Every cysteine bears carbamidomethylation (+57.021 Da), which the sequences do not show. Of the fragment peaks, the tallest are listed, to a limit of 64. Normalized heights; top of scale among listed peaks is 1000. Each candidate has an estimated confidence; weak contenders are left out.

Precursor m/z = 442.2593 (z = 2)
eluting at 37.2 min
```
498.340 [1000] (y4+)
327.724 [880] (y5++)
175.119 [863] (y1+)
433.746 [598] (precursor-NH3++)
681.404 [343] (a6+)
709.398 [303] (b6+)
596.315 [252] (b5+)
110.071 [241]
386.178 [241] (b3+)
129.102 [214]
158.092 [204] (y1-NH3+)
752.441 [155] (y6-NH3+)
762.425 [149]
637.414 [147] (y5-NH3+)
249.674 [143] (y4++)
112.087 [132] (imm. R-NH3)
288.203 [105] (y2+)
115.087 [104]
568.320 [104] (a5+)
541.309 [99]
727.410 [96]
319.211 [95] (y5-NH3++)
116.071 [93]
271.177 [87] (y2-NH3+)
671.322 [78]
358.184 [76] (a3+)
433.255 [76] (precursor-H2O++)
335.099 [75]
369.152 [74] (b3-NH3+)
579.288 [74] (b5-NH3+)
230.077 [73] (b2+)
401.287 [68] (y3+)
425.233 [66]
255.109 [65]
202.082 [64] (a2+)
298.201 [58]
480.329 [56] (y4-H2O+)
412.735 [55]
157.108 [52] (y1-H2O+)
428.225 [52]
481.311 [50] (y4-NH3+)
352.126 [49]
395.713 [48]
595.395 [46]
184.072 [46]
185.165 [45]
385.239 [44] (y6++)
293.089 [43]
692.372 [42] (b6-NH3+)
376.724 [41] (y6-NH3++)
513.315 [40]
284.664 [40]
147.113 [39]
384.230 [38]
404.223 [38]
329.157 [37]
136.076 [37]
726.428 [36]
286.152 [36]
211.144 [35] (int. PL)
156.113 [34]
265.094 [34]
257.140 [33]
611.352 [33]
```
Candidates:
  NDRPLLR: 0.99
Modified residues: none | Formula: C37H66N14O11 | Calculated monoisotopic mass: 882.5035 Da | Precursor error: +0.6 ppm | Bond coverage: 6 of 6 | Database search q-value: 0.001 | Precursor neutral mass: 882.504 Da

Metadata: Cleaved with trypsin. Instrument used: Orbitrap Exploris 480. Fragmentation used: HCD.